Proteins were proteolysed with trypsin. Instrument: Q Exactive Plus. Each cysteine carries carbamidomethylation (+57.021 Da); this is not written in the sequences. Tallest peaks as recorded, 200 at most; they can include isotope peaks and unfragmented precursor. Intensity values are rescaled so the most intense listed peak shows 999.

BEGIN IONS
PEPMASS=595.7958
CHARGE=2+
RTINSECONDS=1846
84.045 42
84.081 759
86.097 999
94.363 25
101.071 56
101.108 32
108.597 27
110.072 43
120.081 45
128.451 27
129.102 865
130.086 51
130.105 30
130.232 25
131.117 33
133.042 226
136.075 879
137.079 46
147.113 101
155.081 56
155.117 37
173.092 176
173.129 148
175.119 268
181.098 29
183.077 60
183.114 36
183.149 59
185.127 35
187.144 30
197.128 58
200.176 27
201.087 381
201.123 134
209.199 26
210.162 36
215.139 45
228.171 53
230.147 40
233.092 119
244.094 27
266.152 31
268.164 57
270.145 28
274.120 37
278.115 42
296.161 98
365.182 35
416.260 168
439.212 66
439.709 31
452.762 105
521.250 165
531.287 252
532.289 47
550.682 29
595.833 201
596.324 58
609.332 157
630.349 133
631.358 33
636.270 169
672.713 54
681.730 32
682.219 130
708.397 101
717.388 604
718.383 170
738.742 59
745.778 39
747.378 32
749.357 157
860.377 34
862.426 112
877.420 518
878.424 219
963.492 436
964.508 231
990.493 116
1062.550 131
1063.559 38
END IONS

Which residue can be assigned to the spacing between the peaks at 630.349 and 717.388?
Gap of 87.039 observed, consistent with residue mass 87.032 for serine (S).

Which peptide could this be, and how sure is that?
1) EAICSVDQIR | confident, 99%

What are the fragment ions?
- imm(E-H2O), 84.045
- imm(L/I), 86.097
- imm(Q), 101.071
- imm(C(cam)), 133.042
- a2, 173.092
- y1, 175.119
- b2-H2O, 183.077
- b2, 201.087
- b3-H2O, 296.161
- y3, 416.260
- y7^2, 439.212
- y7^2 isotope, 439.709
- y4, 531.287
- y4 isotope, 532.289
- y5, 630.349
- y5 isotope, 631.358
- y6, 717.388
- y7, 877.420
- y7 isotope, 878.424
- y8, 990.493

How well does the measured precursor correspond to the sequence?
From the calculated m/z, 595.7953, an error of +0.8 ppm follows.

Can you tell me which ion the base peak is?
Assignment for m/z 86.097: imm(L/I), i.e. the immonium ion of leucine or isoleucine.